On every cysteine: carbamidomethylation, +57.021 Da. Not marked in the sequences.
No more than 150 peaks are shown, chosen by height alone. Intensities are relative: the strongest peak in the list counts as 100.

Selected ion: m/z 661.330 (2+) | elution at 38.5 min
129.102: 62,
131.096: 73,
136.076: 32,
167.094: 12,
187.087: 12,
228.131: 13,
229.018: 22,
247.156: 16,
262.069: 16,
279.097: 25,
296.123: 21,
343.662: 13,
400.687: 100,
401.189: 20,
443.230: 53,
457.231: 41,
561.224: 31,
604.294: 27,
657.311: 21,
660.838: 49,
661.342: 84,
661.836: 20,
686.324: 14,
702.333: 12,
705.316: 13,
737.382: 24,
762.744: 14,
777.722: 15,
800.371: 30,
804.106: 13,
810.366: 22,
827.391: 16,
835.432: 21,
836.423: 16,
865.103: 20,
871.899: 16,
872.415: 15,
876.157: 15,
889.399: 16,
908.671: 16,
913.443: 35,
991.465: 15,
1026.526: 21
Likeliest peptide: KQYEHNIINY 90%
Monoisotopic mass: 1320.6463 Da
Explained intensity: 31%
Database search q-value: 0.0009
Protein: Alpha-actinin-2 (ACTN2, P35609)
Precursor neutral mass: 1320.645 Da
Order taken from the database: K1-H5, N9-Y10
Matched peaks: 136.076 Y immonium, 279.097 y2-NH3, 296.123 y2, 343.662 b5²⁺, 400.687 b6²⁺, 401.189 b6²⁺ iso1, 457.231 b7²⁺, 686.324 b5, 800.371 b6, 913.443 b7, 1026.526 b8

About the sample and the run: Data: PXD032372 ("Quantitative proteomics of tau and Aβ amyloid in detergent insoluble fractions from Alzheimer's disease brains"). Origin (species): Homo sapiens. Conditions of this sample: material: frontal cortex; clinical group: Alzheimer's disease. Digestion was done with Lys-N. The instrument in this experiment was Orbitrap Eclipse; ions were fragmented by HCD.